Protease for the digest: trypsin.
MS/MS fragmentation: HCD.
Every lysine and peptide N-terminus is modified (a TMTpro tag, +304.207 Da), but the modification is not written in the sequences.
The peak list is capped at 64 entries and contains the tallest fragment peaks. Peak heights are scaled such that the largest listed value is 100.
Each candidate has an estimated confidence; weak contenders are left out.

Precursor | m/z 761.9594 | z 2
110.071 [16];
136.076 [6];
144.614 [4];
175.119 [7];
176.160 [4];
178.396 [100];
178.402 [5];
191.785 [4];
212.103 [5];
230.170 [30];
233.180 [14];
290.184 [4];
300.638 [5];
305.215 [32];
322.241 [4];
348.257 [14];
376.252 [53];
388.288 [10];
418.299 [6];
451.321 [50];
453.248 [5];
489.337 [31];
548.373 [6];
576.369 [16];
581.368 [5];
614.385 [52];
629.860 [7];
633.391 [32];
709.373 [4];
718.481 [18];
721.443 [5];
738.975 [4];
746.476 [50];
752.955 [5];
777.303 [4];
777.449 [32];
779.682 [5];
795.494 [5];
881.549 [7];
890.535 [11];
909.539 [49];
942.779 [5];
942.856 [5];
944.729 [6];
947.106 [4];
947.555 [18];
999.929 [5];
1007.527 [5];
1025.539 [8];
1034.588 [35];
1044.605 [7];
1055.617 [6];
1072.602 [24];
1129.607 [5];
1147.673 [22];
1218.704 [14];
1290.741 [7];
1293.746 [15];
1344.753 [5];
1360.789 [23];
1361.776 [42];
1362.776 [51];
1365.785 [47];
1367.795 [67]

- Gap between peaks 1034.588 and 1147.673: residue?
  gap=113.085; residue=leucine or isoleucine (L/I); residue mass=113.084

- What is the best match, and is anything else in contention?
  1. ALSGLYYK 99%

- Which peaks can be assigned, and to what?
  y_1 451.321
y_2 614.385
y_3 777.449
y_4 890.535
y_5 947.555
y_6 1034.588
y_7 1147.673
b_1 376.252
b_2 489.337
b_3 576.369
b_4 633.391
b_5 746.476
b_6 909.539
b_7 1072.602
a_1 348.257
a_3 548.373
a_5 718.481
a_6 881.549
a_7 1044.605
p-H2O^2+ 752.955
imm. Y 136.076
intact tag 305.215

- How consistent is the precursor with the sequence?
  The calculated m/z is 761.9599, so the error is -0.6 ppm.

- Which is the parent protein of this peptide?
  Ribonuclease MRP protein subunit SNM1 (SNM1, P40993), residues 31 to 38.

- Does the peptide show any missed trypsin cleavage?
  None were missed.